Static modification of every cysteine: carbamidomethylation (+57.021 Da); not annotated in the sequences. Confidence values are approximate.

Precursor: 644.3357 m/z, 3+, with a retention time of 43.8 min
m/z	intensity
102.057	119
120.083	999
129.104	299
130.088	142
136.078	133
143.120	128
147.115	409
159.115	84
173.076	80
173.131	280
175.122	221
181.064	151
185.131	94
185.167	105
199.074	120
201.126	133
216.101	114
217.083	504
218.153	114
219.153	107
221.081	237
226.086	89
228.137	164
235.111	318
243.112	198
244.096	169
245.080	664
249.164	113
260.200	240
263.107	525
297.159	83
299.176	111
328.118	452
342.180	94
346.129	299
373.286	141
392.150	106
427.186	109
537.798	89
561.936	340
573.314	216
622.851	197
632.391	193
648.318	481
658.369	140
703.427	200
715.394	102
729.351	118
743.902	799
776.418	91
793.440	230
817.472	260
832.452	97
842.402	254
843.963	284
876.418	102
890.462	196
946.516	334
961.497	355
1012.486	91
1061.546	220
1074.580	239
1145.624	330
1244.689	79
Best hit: N(+0.98)ETVGNAVALANKPNFDR (confidence 98%)
Modifications: deamidation on N1
Elemental formula: C82H131N25O29
Calculated mass: 1929.9545 Da
Explained intensity: 62%
Bonds covered: 13 of 17
Matched peaks: 175.12 [y1] | 648.32 [y5] | 776.42 [y6] | 890.46 [y7] | 961.50 [y8] | 1074.58 [y9] | 537.80 [y9^2] | 1145.62 [y10] | 573.31 [y10^2] | 1244.69 [y11] | 622.85 [y11^2] | 658.37 [y12^2] | 715.39 [y13^2] | 743.90 [y14^2] | 793.44 [y15^2] | 843.96 [y16^2] | 245.08 [b2] | 346.13 [b3] | 328.12 [b3-18] | 427.19 [b4-18] | 217.08 [a2] | 173.13 [int(TV-28)] | 185.13 [int(AL)] | 201.13 [int(TV)] | 235.11 [int(FD-28)] | 243.11 [int(GNA)] | 263.11 [int(FD)] | 299.18 [int(LAN)] | 342.18 [int(VGNA)] | 102.06 [Imm-E] | 120.08 [Imm-F]

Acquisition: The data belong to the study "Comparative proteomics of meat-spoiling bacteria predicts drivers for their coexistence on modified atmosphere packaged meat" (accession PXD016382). Sample conditions: material: bacterial cells; medium: meat simulation medium; time: exponential growth phase. For digestion, trypsin was used. Precursors were fragmented using HCD; instrument: Q Exactive HF-X.